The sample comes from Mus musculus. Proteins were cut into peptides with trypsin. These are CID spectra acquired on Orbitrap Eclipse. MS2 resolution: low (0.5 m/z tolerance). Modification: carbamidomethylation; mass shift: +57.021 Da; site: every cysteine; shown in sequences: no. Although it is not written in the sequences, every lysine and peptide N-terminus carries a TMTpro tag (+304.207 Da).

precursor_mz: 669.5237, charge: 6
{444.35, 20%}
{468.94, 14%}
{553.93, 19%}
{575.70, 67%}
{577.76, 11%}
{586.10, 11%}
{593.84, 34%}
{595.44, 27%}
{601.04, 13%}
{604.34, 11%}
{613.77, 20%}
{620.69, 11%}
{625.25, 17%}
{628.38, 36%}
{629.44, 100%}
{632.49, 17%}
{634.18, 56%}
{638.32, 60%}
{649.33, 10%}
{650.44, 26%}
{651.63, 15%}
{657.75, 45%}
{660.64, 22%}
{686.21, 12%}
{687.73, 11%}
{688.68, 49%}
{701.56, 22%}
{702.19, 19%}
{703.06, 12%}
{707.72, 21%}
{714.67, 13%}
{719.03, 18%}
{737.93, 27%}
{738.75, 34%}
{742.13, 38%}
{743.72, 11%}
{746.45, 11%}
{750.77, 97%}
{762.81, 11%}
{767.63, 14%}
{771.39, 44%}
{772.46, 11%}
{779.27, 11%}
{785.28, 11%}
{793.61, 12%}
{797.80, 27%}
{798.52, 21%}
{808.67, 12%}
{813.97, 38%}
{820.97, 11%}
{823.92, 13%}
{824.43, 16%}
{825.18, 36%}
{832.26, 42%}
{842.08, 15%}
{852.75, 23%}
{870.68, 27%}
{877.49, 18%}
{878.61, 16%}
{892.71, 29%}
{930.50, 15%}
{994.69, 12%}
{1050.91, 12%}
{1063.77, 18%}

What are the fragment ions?
444.35 -> y4; 575.70 -> y5; 688.68 -> y6; 634.18 -> y12²⁺; 930.50 -> y18²⁺; 994.69 -> y19²⁺; 686.21 -> b10²⁺; 750.77 -> b11²⁺; 632.49 -> b3-NH3; 808.67 -> y7-NH3 or b19³⁺; 892.71 -> b13²⁺ or y17-H2O²⁺

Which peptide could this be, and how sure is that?
* NETLDATHLAEFHQIEGVIADHGLTLGHLMGVLR, probability 99%